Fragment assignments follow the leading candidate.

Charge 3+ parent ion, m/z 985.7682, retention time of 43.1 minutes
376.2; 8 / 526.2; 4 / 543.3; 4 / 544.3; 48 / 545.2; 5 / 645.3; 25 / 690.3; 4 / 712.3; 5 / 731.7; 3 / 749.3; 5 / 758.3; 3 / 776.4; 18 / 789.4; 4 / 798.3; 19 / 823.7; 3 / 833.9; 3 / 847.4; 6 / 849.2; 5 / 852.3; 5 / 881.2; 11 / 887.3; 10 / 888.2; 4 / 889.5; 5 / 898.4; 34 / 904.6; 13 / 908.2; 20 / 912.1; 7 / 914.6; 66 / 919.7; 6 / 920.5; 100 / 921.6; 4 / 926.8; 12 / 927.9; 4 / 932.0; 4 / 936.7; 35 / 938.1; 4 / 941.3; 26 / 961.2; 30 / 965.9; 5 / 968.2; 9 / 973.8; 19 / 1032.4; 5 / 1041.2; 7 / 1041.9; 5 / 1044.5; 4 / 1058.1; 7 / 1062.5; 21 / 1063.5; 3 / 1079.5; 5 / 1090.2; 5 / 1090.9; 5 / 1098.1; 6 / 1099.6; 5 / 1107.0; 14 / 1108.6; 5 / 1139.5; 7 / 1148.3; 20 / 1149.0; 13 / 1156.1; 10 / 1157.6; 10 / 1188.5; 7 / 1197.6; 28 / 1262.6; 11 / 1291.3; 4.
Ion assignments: [(544.3, "y3"), (898.4, "b14-H3PO4(2+)"), (1197.6, "b19-H2O(2+)"), (645.3, "y4"), (1062.5, "y8"), (798.3, "b12-H3PO4(2+)"), (776.4, "y5"), (1107.0, "b18-H3PO4(2+)"), (904.6, "y6"), (926.8, "b15-H3PO4(2+)"), (1262.6, "y10"), (1157.6, "b19-H3PO4(2+) or y19-H2O(2+)"), (1156.1, "b18(2+)"), (376.2, "y1"), (847.4, "b12(2+)"), (1079.5, "b7-H3PO4"), (545.2, "y3 isotope"), (712.3, "b4-H3PO4"), (1044.5, "y8-H2O"), (526.2, "b3-H3PO4"), (690.3, "b10-H3PO4(2+)"), (758.3, "y5-H2O"), (833.9, "b13-H3PO4(2+)"), (1063.5, "y8 isotope")]
ID: [TMT6plex]-RAS[Phospho]WAS[Phospho]ENGETDAEGTQMTPAK[TMT6plex] - 0.85; or [TMT6plex]-RAS[Phospho]WASENGET[Phospho]DAEGTQMTPAK[TMT6plex] - 0.10
Modifications: a TMT 6/10/11-plex tag on the N-terminus, phosphorylation on S3, phosphorylation on S6 and a TMT 6/10/11-plex tag on K22 | Formula: C111[13C]8H191N31[15N]2O48P2S | Explained intensity: 39% | Bonds covered: 7 of 21 | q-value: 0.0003 | Organism: Homo sapiens | Observed mass: 2954.283 Da

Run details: Taxon: Homo sapiens. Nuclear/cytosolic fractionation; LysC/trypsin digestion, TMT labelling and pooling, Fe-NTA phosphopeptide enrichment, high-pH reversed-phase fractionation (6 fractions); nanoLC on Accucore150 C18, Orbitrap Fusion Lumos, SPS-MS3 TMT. Recorded for this sample: strain: HEK293T; material: cells; extract: phosphopeptide enrichment (Fe-NTA); fraction: 4. Proteolytic enzyme: trypsin. Acquisition: CID on Orbitrap Fusion Lumos. Fragments were measured at unit resolution, so match them within 0.5 m/z.